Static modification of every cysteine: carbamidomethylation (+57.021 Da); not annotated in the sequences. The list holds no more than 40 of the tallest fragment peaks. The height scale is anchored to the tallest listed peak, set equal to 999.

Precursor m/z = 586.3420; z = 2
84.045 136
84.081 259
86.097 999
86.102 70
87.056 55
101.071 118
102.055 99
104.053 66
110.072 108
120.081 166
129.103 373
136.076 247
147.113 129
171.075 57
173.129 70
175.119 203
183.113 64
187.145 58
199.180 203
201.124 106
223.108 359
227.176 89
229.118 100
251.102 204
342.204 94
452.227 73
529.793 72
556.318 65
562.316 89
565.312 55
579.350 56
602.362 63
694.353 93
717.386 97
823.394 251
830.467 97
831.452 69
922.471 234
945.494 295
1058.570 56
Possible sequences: {"ILDIDGKLER": "99%"}
Modified residues: none
Precursor error: +7.3 ppm
Bonds covered: 6 of 9
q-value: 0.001
Taxon: Anaerostipes caccae
Precursor neutral mass: 1170.669 Da
Residues whose order the peaks leave open: G6-E9
Fragment ions: 175.119: y1+, 602.362: y5+, 717.386: y6+, 830.467: y7+, 945.494: y8+, 1058.570: y9+, 529.793: y9++, 227.176: b2+, 342.204: b3+, 199.180: a2+, 84.045: imm. E-H2O, 84.081: imm. K-NH3, 86.097: imm. L/I, 102.055: imm. E

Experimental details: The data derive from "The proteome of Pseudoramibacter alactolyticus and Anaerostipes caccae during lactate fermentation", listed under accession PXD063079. Species listed for the study: Anaerostipes caccae and Pseudoramibacter alactolyticus. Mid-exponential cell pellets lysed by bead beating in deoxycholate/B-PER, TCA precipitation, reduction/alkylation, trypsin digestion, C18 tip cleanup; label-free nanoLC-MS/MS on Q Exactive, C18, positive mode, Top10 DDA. The sample: material: cells; time: mid-exponential phase. Digestion was done with trypsin. Mass spectrometer Q Exactive, fragmentation HCD.